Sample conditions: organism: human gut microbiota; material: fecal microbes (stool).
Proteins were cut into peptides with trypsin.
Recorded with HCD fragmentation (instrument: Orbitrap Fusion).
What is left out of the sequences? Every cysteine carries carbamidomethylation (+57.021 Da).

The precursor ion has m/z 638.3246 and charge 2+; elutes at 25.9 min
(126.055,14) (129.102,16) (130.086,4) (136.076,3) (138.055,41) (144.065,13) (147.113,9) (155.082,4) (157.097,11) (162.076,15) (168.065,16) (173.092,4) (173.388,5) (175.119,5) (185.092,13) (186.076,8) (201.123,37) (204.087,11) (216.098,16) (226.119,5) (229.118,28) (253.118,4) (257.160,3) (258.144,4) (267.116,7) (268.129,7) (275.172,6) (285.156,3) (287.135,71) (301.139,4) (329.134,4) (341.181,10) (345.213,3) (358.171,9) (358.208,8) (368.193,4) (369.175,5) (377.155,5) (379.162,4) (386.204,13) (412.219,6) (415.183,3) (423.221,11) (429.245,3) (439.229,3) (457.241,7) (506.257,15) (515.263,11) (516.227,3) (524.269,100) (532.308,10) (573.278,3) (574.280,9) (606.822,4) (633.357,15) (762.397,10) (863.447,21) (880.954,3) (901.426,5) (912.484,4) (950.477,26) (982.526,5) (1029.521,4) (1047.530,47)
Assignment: VEPSTETGSLQK, near certain
Mods: none
Formula: C53H90N14O22
Precursor error: -0.6 ppm
Share of listed intensity explained: 52%
Precursor neutral mass: 1274.635 Da
Residues the ladder does not order: V1-E2, G8-L10
Matched peaks:
129.102 y1-H2O
130.086 y1-NH3
147.113 y1
157.097 internal PS-CO
185.092 internal PS
201.123 a2
229.118 b2
257.160 y2-H2O
258.144 y2-NH3
275.172 y2
386.204 internal GSLQ
415.183 internal EPST
423.221 y8-H2O^2+
515.263 y10-H2O^2+
516.227 internal PSTET
524.269 y10^2+
532.308 y5
633.357 y6
762.397 y7
863.447 y8
950.477 y9
1029.521 y10-H2O
1047.530 y10